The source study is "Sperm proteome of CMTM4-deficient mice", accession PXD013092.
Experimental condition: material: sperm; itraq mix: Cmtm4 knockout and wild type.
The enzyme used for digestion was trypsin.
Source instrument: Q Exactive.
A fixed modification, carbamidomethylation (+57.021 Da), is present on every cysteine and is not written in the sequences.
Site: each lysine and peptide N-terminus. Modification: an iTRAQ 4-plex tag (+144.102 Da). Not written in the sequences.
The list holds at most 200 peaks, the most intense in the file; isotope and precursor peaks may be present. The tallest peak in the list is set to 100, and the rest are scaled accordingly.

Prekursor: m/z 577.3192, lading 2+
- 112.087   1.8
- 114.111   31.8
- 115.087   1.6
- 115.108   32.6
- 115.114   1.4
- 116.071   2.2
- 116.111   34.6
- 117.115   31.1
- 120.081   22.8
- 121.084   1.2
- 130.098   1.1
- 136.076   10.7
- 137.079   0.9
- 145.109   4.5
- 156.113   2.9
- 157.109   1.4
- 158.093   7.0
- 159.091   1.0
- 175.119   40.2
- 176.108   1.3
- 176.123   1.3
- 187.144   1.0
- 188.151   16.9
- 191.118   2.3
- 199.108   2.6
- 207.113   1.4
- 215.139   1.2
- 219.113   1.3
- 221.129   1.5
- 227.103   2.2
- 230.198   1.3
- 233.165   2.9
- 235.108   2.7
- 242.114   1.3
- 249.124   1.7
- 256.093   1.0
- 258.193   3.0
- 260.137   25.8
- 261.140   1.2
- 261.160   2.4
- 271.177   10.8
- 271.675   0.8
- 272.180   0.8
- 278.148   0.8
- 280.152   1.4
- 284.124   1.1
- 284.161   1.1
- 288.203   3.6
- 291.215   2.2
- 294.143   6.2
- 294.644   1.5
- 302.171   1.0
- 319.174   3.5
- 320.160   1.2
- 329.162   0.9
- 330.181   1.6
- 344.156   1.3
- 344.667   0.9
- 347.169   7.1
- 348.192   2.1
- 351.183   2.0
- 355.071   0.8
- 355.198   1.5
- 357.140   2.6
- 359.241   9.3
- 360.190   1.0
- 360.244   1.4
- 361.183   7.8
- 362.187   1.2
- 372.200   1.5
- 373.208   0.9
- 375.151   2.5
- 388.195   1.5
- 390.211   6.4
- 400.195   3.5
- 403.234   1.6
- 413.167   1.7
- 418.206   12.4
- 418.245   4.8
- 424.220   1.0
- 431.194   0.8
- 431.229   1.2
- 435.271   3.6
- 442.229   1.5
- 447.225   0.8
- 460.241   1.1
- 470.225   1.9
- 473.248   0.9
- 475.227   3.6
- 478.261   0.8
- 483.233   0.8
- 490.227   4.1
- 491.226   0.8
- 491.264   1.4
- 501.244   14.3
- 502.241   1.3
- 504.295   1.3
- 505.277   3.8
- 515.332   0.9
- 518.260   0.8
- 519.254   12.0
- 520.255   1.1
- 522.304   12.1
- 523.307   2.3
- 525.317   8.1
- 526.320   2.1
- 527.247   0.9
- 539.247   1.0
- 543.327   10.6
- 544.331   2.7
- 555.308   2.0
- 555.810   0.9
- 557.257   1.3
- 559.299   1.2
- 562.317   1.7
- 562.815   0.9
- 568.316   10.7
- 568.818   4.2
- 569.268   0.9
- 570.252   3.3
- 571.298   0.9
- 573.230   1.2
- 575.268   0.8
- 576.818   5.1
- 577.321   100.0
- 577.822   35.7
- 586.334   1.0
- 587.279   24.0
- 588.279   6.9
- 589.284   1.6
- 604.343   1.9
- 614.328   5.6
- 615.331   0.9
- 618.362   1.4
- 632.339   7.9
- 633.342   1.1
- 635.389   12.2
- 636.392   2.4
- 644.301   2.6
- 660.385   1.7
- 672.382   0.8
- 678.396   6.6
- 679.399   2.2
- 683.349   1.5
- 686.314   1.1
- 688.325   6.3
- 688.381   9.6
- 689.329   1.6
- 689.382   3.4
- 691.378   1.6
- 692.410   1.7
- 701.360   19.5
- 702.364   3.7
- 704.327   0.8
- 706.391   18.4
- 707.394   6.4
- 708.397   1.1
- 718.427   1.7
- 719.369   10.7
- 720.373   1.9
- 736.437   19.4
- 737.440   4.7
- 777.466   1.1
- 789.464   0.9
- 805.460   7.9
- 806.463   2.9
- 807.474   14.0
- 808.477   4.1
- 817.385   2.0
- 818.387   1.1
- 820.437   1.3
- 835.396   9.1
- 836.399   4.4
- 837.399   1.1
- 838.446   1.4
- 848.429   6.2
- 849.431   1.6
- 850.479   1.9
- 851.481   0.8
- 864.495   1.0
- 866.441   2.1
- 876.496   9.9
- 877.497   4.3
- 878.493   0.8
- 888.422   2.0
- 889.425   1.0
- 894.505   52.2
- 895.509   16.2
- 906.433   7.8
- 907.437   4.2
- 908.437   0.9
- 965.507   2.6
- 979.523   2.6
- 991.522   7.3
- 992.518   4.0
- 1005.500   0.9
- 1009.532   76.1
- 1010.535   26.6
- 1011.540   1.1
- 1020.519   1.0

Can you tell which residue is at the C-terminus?
Arginine, R.

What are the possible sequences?
DSATLSFLR [firm]

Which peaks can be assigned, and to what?
y1: 175.119
y2: 288.203
y3: 435.271
y4: 522.304
y5: 635.389
y6: 736.437
y7: 807.474
y8: 894.505
b1: 260.137
b2: 347.169
b3: 418.206
b4: 519.254
b5: 632.339
b6: 719.369
b7: 866.441
b8: 979.523
y1-H2O: 157.109
y1-NH3: 158.093
y2-NH3: 271.177
y3-NH3: 418.245
y4-H2O: 504.295
y4-NH3: 505.277
y5-NH3: 618.362
y6-H2O: 718.427
y7-H2O: 789.464
y8-H2O: 876.496
b2-H2O: 329.162
b3-H2O: 400.195
b4-H2O: 501.244
b5-H2O: 614.328
b6-H2O: 701.360
b7-H2O: 848.429
a2: 319.174
a3: 390.211
a5: 604.343
a6: 691.378
a7: 838.446
prec-H2O 2+: 568.316
prec 2+: 577.321
internal TL-CO: 187.144
internal SF-CO: 207.113
internal TL: 215.139
internal FL-CO: 233.165
internal SF: 235.108
internal FL: 261.160
internal TLS-H2O: 284.161
internal TLS: 302.171
internal LSF-H2O: 330.181
internal LSF: 348.192
internal SATL: 373.208
imm R-NH3: 112.087
imm F: 120.081
whole tag: 145.109
reporter ion: 114.111
reporter ion: 115.108
reporter ion: 115.114
reporter ion: 116.111
reporter ion: 117.115
imm F 13C: 121.084
y1 13C: 176.123
b1 13C: 261.140
y2-NH3 13C: 272.180
b4 13C: 520.255
y4 13C: 523.307
prec-H2O 2+ 13C: 568.818
prec 2+ 13C: 577.822
b5-H2O 13C: 615.331
b5 13C: 633.342
y5 13C: 636.392
b6-H2O 13C: 702.364
b6 13C: 720.373
y6 13C: 737.440
y7 13C: 808.477
b7-H2O 13C: 849.431
y8-H2O 13C: 877.497
y8-H2O 13C2: 878.493
y8 13C: 895.509